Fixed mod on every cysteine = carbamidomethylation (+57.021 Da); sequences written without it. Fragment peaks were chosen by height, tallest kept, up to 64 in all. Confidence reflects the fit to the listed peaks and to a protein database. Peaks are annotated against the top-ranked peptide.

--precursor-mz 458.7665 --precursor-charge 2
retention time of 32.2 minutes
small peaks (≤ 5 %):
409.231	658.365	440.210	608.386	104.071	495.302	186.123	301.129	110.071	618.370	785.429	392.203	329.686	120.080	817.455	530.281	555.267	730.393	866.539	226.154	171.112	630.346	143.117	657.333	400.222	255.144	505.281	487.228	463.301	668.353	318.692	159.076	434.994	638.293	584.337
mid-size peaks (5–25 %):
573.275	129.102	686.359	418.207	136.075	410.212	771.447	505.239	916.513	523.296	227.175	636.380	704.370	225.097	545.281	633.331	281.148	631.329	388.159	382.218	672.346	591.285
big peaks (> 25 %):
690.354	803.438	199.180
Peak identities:
- 110.071: imm. H
- 136.075: imm. Y
- 143.117: internal LG-CO
- 171.112: internal LG
- 186.123: internal GK
- 199.180: a2
- 225.097: internal SH
- 227.175: b2
- 281.148: y2
- 301.129: internal HY
- 318.692: b6++
- 388.159: internal SHY
- 400.222: b7++
- 410.212: internal GKSH
- 418.207: y3
- 487.228: y4-H2O
- 505.239: y4
- 608.386: a6
- 618.370: b6-H2O
- 633.331: y5
- 636.380: b6
- 672.346: y6-H2O
- 690.354: y6
- 785.429: y7-H2O
- 803.438: y7
Candidate: ILGKSHYV
Chance of being right: 0.99
Calculated mass: 915.5178 Da
Precursor mass error: +0.7 ppm
Intensity explained: 68%
Bond coverage: 7 of 7

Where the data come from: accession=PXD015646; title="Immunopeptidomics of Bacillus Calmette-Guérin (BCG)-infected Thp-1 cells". Conditions of this sample: organism: Homo sapiens infected with Mycobacterium bovis BCG; strain: THP-1; material: macrophage-like cells (PMA-differentiated); treatment: infection with BCG-GFP; extract: HLA class I-bound peptides (W6/32 immunoprecipitation); fraction: pooled even HPLC fractions. Digestion protocol: none (no protease). Analysis was carried out on Orbitrap Fusion Lumos.